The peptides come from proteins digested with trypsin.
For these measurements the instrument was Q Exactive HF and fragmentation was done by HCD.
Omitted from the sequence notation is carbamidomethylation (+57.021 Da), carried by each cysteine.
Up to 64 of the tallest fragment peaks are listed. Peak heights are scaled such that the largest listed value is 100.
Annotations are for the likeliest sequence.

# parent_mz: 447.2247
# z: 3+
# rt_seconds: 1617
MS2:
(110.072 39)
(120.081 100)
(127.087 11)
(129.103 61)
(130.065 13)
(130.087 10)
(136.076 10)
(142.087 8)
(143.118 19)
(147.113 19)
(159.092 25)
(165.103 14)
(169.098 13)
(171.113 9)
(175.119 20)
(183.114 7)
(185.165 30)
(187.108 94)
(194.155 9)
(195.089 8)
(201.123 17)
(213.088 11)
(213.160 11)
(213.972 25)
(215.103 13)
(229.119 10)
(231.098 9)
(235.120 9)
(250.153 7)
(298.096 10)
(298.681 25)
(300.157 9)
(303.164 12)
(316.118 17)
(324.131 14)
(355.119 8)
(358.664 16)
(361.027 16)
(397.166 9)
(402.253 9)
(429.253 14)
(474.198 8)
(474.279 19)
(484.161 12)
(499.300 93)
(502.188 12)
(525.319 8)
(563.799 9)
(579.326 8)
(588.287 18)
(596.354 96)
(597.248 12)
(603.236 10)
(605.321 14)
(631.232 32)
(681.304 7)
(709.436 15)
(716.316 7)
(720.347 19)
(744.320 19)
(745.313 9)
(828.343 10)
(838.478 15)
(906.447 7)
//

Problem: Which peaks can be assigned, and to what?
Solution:
- y(1) +R, 175.119
- y(3) +NL, 402.253
- y(4) +P, 499.300
- y(4)^2, 250.153
- y(5) +P, 596.354
- y(5)^2, 298.681
- y(6) +L, 709.436
- y(7) +E, 838.478
- b(4), 502.188
- b(5) +E, 631.232
- b(5)^2, 316.118
- b(6) +L, 744.320
- y(5)-NH3, 579.326
- y(10)-NH3^2, 588.287
- a(5), 603.236
- a(6), 716.316
- GH internal, 195.089
- GHE internal, 324.131
- CGH internal, 355.119
- CGHE internal, 484.161
- Imm-H, 110.072
- Imm-F, 120.081

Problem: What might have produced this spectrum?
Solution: FCGHELPPNLR (prob. 99%)

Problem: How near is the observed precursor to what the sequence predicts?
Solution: Using the theoretical m/z of 447.2240, one obtains an error of +1.5 ppm.

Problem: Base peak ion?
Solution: Peak at m/z 120.081, assigned Imm-F: the immonium ion of phenylalanine.

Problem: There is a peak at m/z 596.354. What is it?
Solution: The peak at m/z 596.354 comes from y(5), that is, the last 5 residues (PPNLR), charge 1+.